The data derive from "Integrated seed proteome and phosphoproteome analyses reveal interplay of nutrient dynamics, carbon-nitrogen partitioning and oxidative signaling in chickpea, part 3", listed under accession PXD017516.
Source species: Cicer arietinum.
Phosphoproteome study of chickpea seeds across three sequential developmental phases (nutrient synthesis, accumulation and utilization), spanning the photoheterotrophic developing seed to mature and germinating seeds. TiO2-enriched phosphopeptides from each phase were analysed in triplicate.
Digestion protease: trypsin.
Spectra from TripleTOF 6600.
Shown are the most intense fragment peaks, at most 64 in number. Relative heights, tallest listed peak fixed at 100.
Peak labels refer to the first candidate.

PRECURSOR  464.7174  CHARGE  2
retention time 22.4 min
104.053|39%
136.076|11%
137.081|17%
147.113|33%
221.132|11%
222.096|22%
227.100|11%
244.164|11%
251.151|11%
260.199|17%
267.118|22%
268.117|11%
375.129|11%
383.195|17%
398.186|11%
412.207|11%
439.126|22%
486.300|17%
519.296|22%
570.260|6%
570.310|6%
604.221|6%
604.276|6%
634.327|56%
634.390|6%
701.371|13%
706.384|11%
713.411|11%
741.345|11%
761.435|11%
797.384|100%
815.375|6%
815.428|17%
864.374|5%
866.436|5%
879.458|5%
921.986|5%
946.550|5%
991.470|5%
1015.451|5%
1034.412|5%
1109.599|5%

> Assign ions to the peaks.
797.38	y6
634.33	y5
104.05	imm(M)
147.11	y1
267.12	a2
439.13	internal YDC[+57.0215]
519.30	y4
260.20	y2
136.08	imm(Y)

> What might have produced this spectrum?
MYDC[+57.0215]VIK
Match confidence: 0.98

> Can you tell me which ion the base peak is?
m/z 797.384 is y6: the last 6 residues (YDCVIK), charge 1+.

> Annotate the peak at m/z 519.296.
At m/z 519.296 the ion is y4, which denotes the last 4 residues (CVIK), charge 1+.

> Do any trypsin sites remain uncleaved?
There are none.